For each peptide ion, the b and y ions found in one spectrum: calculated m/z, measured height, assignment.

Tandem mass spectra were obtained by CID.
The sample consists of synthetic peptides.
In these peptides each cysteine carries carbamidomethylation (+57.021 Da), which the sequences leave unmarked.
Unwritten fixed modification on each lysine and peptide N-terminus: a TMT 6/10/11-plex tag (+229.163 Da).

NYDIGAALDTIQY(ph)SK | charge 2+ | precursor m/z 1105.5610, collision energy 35
mass=1048.528;height=100 (y6)
mass=622.303;height=97 (b3)
mass=1047.567;height=84 (b8)
mass=1162.594;height=70 (b9)
mass=1163.555;height=51 (y7)
mass=1588.818;height=42 (y12)
mass=934.483;height=37 (b7)
mass=863.446;height=35 (b6)
mass=1475.734;height=34 (y11)
mass=735.387;height=27 (b4)
mass=1276.639;height=24 (y8)
mass=1347.676;height=23 (y9)
mass=792.409;height=20 (b5)
mass=376.276;height=16 (y1)
mass=706.337;height=14 (y3)
mass=947.480;height=13 (y5)
mass=1418.713;height=12 (y10)
mass=1376.726;height=11 (b11)
mass=1504.785;height=10 (b12)
mass=463.308;height=9 (y2)
mass=1263.642;height=9 (b10)
mass=1703.845;height=8 (y13)
mass=507.276;height=7 (b2)
mass=344.213;height=6 (b1)
mass=794.913;height=4 (y12++)
mass=834.396;height=4 (y4)
mass=1747.814;height=4 (b13)
mass=1834.846;height=3 (b14)
mass=1866.909;height=3 (y14)
mass=738.371;height=2 (y11++)
mass=709.860;height=1 (y10++)
mass=852.426;height=1 (y13++)

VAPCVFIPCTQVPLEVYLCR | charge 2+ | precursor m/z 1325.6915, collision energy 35
mass=1634.803;height=100 (y13)
mass=1016.580;height=60 (b7)
mass=903.496;height=53 (b6)
mass=1049.545;height=40 (y8)
mass=756.428;height=19 (b5)
mass=400.276;height=11 (b2)
mass=1601.838;height=10 (b12)
mass=1747.887;height=10 (y14)
mass=657.359;height=8 (b4)
mass=710.365;height=8 (y5)
mass=1894.955;height=8 (y15)
mass=1148.613;height=7 (y9)
mass=1276.672;height=4 (y10)
mass=1377.719;height=4 (y11)
mass=1502.770;height=4 (b11)
mass=611.297;height=3 (y4)
mass=839.408;height=3 (y6)
mass=1273.663;height=3 (b9)
mass=1537.750;height=3 (y12)
mass=1161.576;height=1 (y19++)
mass=1994.024;height=1 (y16)

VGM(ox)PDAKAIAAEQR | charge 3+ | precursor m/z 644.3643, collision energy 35
mass=622.857;height=100 (b8++)
mass=593.859;height=11 (y9++)
mass=814.958;height=7 (b12++)
mass=303.178;height=4 (y2)
mass=745.375;height=3 (b5)
mass=816.412;height=2 (b6)
mass=699.899;height=1 (y11++)

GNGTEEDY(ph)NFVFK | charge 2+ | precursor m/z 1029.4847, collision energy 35
mass=932.416;height=100 (b7)
mass=1126.554;height=77 (y6)
mass=523.344;height=56 (y2)
mass=376.276;height=47 (y1)
mass=1241.581;height=29 (y7)
mass=1535.625;height=29 (b11)
mass=688.346;height=28 (b5)
mass=817.389;height=27 (b6)
mass=1682.694;height=26 (b12)
mass=622.413;height=23 (y3)
mass=883.524;height=21 (y5)
mass=769.481;height=19 (y4)
mass=1436.557;height=16 (b10)
mass=1289.488;height=13 (b9)
mass=559.304;height=12 (b4)
mass=458.256;height=10 (b3)
mass=800.860;height=10 (y10++)
mass=401.235;height=9 (b2)
mass=1657.735;height=8 (y11)
mass=1175.446;height=7 (b8)
mass=1600.713;height=7 (y10)
mass=1499.666;height=6 (y9)
mass=886.393;height=5 (y12++)
mass=1370.623;height=5 (y8)
mass=1771.778;height=4 (y12)
mass=621.294;height=3 (y7++)
mass=685.815;height=3 (y8++)
mass=750.336;height=3 (y9++)
mass=829.371;height=3 (y11++)
mass=563.780;height=1 (y6++)

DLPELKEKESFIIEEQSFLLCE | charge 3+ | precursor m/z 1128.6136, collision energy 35
mass=896.418;height=100 (y7)
mass=1482.333;height=61 (b19++)
mass=1538.875;height=45 (b20++)
mass=1180.190;height=41 (b14++)
mass=1244.711;height=39 (b15++)
mass=1425.791;height=35 (b18++)
mass=1308.741;height=33 (b16++)
mass=1059.127;height=27 (b12++)
mass=1002.585;height=24 (b11++)
mass=885.534;height=20 (b9++)
mass=1352.257;height=10 (b17++)
mass=1520.322;height=10 (y21++)
mass=929.050;height=8 (b10++)
mass=1115.561;height=8 (y16++)
mass=1614.772;height=8 (y13)
mass=821.013;height=6 (b8++)
mass=1463.780;height=6 (y20++)
mass=345.197;height=4 (b1)
mass=458.281;height=4 (b2)
mass=642.384;height=4 (b7++)
mass=684.377;height=4 (b4)
mass=1350.732;height=4 (y18++)
mass=421.175;height=2 (y3)
mass=534.259;height=2 (y4)
mass=1051.040;height=2 (y15++)
mass=1283.761;height=2 (b7)
mass=1294.190;height=2 (y17++)

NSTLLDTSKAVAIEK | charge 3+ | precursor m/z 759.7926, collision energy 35
mass=702.945;height=100 (y9++)
mass=1061.568;height=60 (b8)
mass=873.488;height=56 (b6)
mass=794.969;height=46 (b11++)
mass=745.435;height=41 (b10++)
mass=830.488;height=30 (b12++)
mass=709.916;height=29 (b9++)
mass=689.440;height=28 (y4)
mass=951.551;height=23 (b14++)
mass=967.582;height=22 (y14++)
mass=887.030;height=16 (b13++)
mass=645.377;height=15 (b4)
mass=618.402;height=14 (y3)
mass=788.508;height=13 (y5)
mass=859.545;height=13 (y6)
mass=376.276;height=12 (y1)
mass=924.066;height=12 (y13++)
mass=505.318;height=11 (y2)
mass=817.000;height=11 (y11++)
mass=652.421;height=9 (y8++)
mass=608.905;height=7 (y7++)
mass=532.293;height=6 (b3)
mass=345.223;height=5 (y4++)
mass=344.213;height=3 (b1)
mass=431.245;height=3 (b2)
mass=974.536;height=3 (b7)
mass=1588.931;height=3 (b11)

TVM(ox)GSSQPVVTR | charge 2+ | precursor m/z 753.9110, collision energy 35
mass=331.218;height=100 (b1)
mass=430.286;height=100 (b2)
mass=571.356;height=100 (y5)
mass=930.500;height=100 (y9)
mass=936.466;height=100 (b7)
mass=699.415;height=80 (y6)
mass=873.479;height=60 (y8)
mass=1077.536;height=60 (y10)
mass=577.322;height=40 (b3)
mass=786.447;height=40 (y7)
mass=1132.587;height=40 (b9)
mass=1176.604;height=40 (y11)
mass=1231.655;height=40 (b10)
mass=1332.703;height=40 (b11)
mass=375.235;height=20 (y3)

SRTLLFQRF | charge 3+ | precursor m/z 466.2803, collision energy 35
mass=597.314;height=100 (y4)
mass=538.327;height=94 (b7++)
mass=474.297;height=59 (b6++)
mass=450.246;height=47 (y3)
mass=400.763;height=43 (b5++)
mass=710.398;height=41 (y5)
mass=237.155;height=37 (b2++)
mass=287.679;height=22 (b3++)
mass=823.482;height=16 (y6)
mass=344.221;height=14 (b4++)
mass=322.187;height=12 (y2)
mass=924.530;height=12 (y7)
mass=166.086;height=8 (y1)
mass=299.161;height=8 (y4++)
mass=317.202;height=6 (b1)
mass=355.703;height=6 (y5++)
mass=616.377;height=6 (b8++)
mass=225.627;height=4 (y3++)
mass=540.819;height=4 (y8++)
mass=800.519;height=4 (b5)

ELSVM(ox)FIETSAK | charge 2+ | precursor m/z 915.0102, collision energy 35
mass=635.393;height=100 (y4)
mass=376.276;height=95 (y1)
mass=764.435;height=86 (y5)
mass=658.397;height=73 (b4)
mass=534.345;height=64 (y3)
mass=559.329;height=59 (b3)
mass=877.519;height=59 (y6)
mass=1024.588;height=59 (y7)
mass=472.297;height=55 (b2)
mass=1065.585;height=55 (b7)
mass=359.213;height=50 (b1)
mass=1194.628;height=50 (b8)
mass=805.433;height=45 (b5)
mass=1357.724;height=45 (y10)
mass=952.501;height=41 (b6)
mass=447.313;height=36 (y2)
mass=1171.623;height=36 (y8)
mass=1453.745;height=36 (b11)
mass=1470.807;height=36 (y11)
mass=1295.675;height=32 (b9)
mass=586.315;height=27 (y8++)
mass=1270.691;height=23 (y9)
mass=1382.708;height=14 (b10)

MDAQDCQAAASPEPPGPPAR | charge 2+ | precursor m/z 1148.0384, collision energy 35
mass=691.389;height=100 (y7)
mass=790.360;height=53 (b5)
mass=1604.688;height=41 (b13)
mass=1505.717;height=36 (y15)
mass=917.484;height=30 (y9)
mass=1004.516;height=29 (y10)
mass=1291.561;height=29 (b10)
mass=1378.593;height=24 (b11)
mass=1220.524;height=22 (b9)
mass=476.238;height=21 (b2)
mass=1078.449;height=18 (b7)
mass=1075.553;height=17 (y11)
mass=1819.839;height=14 (y18)
mass=1217.627;height=11 (y13)
mass=675.333;height=10 (b4)
mass=1620.744;height=7 (y16)
mass=673.347;height=6 (y14++)
mass=950.391;height=6 (b6)
mass=1149.487;height=6 (b8)
mass=547.275;height=5 (b3)
mass=497.283;height=4 (y5)
mass=594.336;height=4 (y6)
mass=1345.686;height=4 (y14)
mass=440.262;height=3 (y4)
mass=1748.802;height=3 (y17)
mass=1934.866;height=3 (y19)
mass=361.211;height=2 (b1)
mass=1855.815;height=1 (b16)

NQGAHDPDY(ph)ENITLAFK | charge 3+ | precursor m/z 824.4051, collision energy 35
mass=775.809;height=100 (b11++)
mass=974.936;height=89 (b15++)
mass=808.513;height=68 (y5)
mass=594.381;height=65 (y3)
mass=523.344;height=60 (y2)
mass=852.416;height=41 (b6)
mass=707.465;height=39 (y4)
mass=832.351;height=38 (b12++)
mass=939.417;height=28 (b14++)
mass=718.788;height=24 (b10++)
mass=376.276;height=22 (y1)
mass=810.400;height=21 (y11++)
mass=1048.470;height=20 (b16++)
mass=882.875;height=17 (b13++)
mass=532.752;height=11 (b8++)
mass=654.266;height=11 (b9++)
mass=737.389;height=11 (b5)
mass=921.597;height=11 (y6)
mass=1035.640;height=10 (y7)
mass=600.330;height=7 (b4)
mass=426.712;height=6 (b6++)
mass=1064.496;height=6 (b8)
mass=867.913;height=4 (y12++)
mass=1164.683;height=4 (y8)
mass=472.272;height=3 (b2)
mass=529.293;height=3 (b3)
mass=704.360;height=3 (y9++)
mass=761.873;height=3 (y10++)
mass=949.469;height=3 (b7)
mass=1000.472;height=3 (y15++)
mass=1407.712;height=3 (y9)
mass=344.213;height=2 (b1)
mass=369.198;height=2 (b5++)
mass=475.238;height=2 (b7++)
mass=582.845;height=2 (y8++)
mass=936.443;height=2 (y13++)
mass=354.236;height=1 (y4++)
mass=971.961;height=1 (y14++)
mass=1436.568;height=1 (b10)
mass=1619.792;height=1 (y11)

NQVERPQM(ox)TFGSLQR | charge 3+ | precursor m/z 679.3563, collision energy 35
mass=428.746;height=100 (b5++)
mass=665.343;height=100 (b9++)
mass=700.383;height=100 (b4)
mass=707.383;height=100 (y6)

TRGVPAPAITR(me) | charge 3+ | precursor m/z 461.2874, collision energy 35
mass=571.356;height=100 (y5)
mass=546.840;height=65 (b9++)
mass=597.364;height=61 (b10++)
mass=406.253;height=58 (b6++)
mass=490.298;height=58 (b8++)
mass=286.182;height=55 (y5++)
mass=739.446;height=35 (y7)
mass=370.734;height=27 (b5++)
mass=474.303;height=25 (y4)
mass=189.135;height=24 (y1)
mass=403.266;height=21 (y3)
mass=272.674;height=20 (b3++)
mass=244.163;height=19 (b2++)
mass=322.208;height=17 (b4++)
mass=740.462;height=17 (b5)
mass=811.499;height=15 (b6)
mass=642.393;height=14 (y6)
mass=643.409;height=13 (b4)
mass=370.227;height=11 (y7++)
mass=454.779;height=10 (b7++)
mass=979.589;height=7 (b8)
mass=290.182;height=6 (y2)
mass=448.272;height=5 (y9++)
mass=544.340;height=5 (b3)
mass=895.536;height=5 (y9)
mass=331.218;height=4 (b1)
mass=419.761;height=4 (y8++)
mass=321.700;height=3 (y6++)
mass=487.319;height=2 (b2)
mass=526.322;height=2 (y10++)
mass=838.515;height=2 (y8)
mass=237.655;height=1 (y4++)